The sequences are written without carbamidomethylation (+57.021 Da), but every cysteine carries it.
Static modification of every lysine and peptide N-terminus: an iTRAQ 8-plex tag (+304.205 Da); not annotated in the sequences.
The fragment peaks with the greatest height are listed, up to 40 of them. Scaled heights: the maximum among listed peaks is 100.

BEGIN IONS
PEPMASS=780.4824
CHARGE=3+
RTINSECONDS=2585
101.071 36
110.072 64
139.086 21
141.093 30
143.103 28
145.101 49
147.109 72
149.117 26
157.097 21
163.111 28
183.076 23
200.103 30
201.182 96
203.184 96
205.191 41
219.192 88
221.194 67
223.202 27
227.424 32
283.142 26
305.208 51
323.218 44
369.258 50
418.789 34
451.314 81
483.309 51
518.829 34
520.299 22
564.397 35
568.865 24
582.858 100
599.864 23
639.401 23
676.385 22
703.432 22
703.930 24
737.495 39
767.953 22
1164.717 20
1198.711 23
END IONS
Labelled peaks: y1 451.314, y2 564.397, b1 737.495, b1++ 369.258, b2++ 418.789, b3++ 483.309, b4++ 518.829, b5 1164.717, b5++ 582.858, b6++ 639.401, b7++ 703.432, b8++ 767.953, imm(Q) 101.071, intact tag 305.208, b7++ iso1 703.930
Proposed sequence: KVEAQLQELQLK (prob. 99%)
PTMs: only the fixed ones; Chemical formula: C84[13C]21H183N26[15N]3O29; Monoisotopic mass: 2338.4352 Da; Cleavages seen: 10 of 11; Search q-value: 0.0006; Precursor neutral mass: 2338.425 Da; Order taken from the database: L9-Q10

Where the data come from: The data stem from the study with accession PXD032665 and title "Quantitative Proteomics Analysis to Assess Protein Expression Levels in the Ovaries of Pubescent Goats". Taxonomy: Capra hircus. Conditions of this sample: strain: Anhui white goat; material: ovary; itraq mix: prepubertal and pubertal ovaries. The sample was digested using trypsin. Instrument of acquisition: Q Exactive HF.